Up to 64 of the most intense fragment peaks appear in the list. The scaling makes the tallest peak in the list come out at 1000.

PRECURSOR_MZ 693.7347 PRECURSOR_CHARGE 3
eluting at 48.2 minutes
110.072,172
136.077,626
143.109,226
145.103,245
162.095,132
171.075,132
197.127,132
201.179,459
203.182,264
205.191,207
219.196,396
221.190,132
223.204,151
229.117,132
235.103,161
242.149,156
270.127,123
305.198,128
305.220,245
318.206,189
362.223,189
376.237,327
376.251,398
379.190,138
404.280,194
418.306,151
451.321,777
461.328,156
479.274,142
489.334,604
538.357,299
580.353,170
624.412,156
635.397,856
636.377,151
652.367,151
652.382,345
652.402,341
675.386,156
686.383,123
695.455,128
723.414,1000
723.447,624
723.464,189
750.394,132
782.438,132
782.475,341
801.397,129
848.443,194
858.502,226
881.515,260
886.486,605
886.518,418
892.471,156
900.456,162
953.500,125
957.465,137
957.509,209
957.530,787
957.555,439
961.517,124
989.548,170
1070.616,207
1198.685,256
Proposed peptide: [iTRAQ8plex]-AIYAYALQVFPSK[iTRAQ8plex] (99%)
Mods: an iTRAQ 8-plex tag on the N-terminus and an iTRAQ 8-plex tag on K13; Chemical formula: C86[13C]14H155N21[15N]2O24; Precursor mass error: -9.8 ppm; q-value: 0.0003; Protein: Pre-mRNA-processing factor 6 (PRPF6, A0ABI7WRX2); Protein positions: 561-573; Species: Felis catus; Order not shown by the fragments: none
Peak assignments:
- y1, 451.321
- y2, 538.357
- y3, 635.397
- y3^2+, 318.206
- y4, 782.475
- b1, 376.251
- b2, 489.334
- b3, 652.402
- b4, 723.447
- b5, 886.486
- b6, 957.530
- b7, 1070.616
- b8, 1198.685
- a3, 624.412
- a5, 858.502
- internal LQ, 242.149
- imm Y, 136.077

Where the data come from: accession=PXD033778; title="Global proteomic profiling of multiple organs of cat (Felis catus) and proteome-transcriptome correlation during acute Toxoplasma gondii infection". The sample is from Felis catus. Sample details: time: 7 days post-infection. Digestion of the proteins employed trypsin. The mass spectrometer used for acquisition was TripleTOF 5600.